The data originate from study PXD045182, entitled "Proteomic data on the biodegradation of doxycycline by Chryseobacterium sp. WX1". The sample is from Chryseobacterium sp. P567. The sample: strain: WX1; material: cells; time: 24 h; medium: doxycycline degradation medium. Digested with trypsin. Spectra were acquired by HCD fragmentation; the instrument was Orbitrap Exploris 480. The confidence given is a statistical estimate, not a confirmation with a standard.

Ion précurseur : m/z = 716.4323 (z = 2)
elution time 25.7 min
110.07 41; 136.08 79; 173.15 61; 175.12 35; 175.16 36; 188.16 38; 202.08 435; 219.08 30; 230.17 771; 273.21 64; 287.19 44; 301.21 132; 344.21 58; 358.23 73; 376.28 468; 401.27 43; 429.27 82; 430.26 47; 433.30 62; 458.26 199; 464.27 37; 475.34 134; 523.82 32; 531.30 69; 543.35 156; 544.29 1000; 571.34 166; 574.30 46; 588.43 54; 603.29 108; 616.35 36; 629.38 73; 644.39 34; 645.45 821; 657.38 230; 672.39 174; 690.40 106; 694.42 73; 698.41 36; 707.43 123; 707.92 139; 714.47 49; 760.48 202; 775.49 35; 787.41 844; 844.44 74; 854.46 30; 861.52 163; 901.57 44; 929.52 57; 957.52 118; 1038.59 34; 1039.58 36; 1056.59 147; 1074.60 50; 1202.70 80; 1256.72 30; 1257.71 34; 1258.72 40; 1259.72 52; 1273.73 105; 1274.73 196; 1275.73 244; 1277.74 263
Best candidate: (+229.16)-GGNLTDGLVK(+229.16) 0.99
Modifications: a TMT 6/10/11-plex tag on the N-terminus and a TMT 6/10/11-plex tag on K10 | Error: +0.1 ppm | Matched intensity: 54% | Bond coverage: 9 of 9 | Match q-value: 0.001
Peak annotations:
b6	787.41
y4	645.45
whole tag	230.17
y1	376.28
y5	760.48
b3	458.26
b5	672.39
b4	571.34
y6	861.52
a4	543.35
b9	1056.59
precursor-NH3²⁺	707.92
y2	475.34
precursor-H2O²⁺	707.43
b8	957.52
b7	844.44
b2	344.21
a8	929.52
y3	588.43
a3	430.26
b1	287.19
b9-H2O iso1	1039.58
b9-H2O	1038.59
a5	644.39